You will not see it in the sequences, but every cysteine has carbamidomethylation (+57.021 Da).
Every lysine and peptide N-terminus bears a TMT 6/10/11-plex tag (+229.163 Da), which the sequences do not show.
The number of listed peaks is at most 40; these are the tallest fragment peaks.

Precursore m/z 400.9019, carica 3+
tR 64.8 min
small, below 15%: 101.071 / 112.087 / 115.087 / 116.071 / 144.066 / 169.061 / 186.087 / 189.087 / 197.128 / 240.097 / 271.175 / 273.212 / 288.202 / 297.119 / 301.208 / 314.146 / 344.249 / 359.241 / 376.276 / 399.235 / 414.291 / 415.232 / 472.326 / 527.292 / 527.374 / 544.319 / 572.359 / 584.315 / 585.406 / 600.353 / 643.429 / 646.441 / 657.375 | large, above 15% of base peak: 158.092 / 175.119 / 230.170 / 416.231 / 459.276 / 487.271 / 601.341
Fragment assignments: 101.071 (imm. Q); 112.087 (imm. R-NH3); 158.092 (y1-NH3); 175.119 (y1); 186.087 (GQ internal); 230.170 (intact tag); 271.175 (y2-NH3); 273.212 (a1); 288.202 (y2); 301.208 (b1); 314.146 (GQQ internal); 399.235 (y3-NH3); 416.231 (b2); 459.276 (a3); 487.271 (b3); 527.292 (y4-NH3); 544.319 (y4); 572.359 (a4); 584.315 (y5-NH3); 600.353 (b4); 601.341 (y5); 657.375 (b5)
Best hit: ADALGQQLR (high, 99%)
PTMs: only the fixed ones
Precursor mass error: +1.1 ppm
Matched intensity: 81%
Bond coverage: 7 of 8
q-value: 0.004

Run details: Sample source (organism): Canis lupus familiaris. Cerebrospinal fluid proteomes of healthy dogs, dogs with idiopathic epilepsy with or without antiepileptic medication, and dogs with seizures due to structural brain abnormalities were compared. Individual samples were TMT-labelled and multiplexed with a pooled internal standard. CSF proteins (35 µg) reduced, alkylated, acetone-precipitated, trypsin-digested, TMT sixplex labelled with pooled internal standard; nanoLC on 50 cm PepMap C18, 120 min gradient, Q Exactive Plus positive mode DDA Top8 with HCD. Recorded for this sample: material: cerebrospinal fluid. The proteins underwent trypsin digestion. Instrument of acquisition: Q Exactive Plus.